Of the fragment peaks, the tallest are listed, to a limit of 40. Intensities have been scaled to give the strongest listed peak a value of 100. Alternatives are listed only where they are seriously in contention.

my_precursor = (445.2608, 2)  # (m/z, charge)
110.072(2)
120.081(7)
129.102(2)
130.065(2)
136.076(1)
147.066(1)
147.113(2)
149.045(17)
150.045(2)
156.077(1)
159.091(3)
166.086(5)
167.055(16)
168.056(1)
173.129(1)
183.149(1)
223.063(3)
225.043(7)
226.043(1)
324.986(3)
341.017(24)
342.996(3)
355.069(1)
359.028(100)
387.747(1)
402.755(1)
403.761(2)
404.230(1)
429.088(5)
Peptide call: LNGQVLVF (35%); else other (65%)
Neutral mass: 888.507 Da
Explained peaks: 166.086 -> y_1 +F | 120.081 -> F immonium

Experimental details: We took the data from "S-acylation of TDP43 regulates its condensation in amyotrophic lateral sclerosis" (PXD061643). Origin (species): Homo sapiens. Experimental condition: strain: SH-SY5Y; material: cells; genotype: TurboID-TDP43 wild type; extract: streptavidin pull-down. Proteins were subjected to digestion with trypsin. The peptide ions were fragmented by HCD; the mass spectrometer was Q Exactive.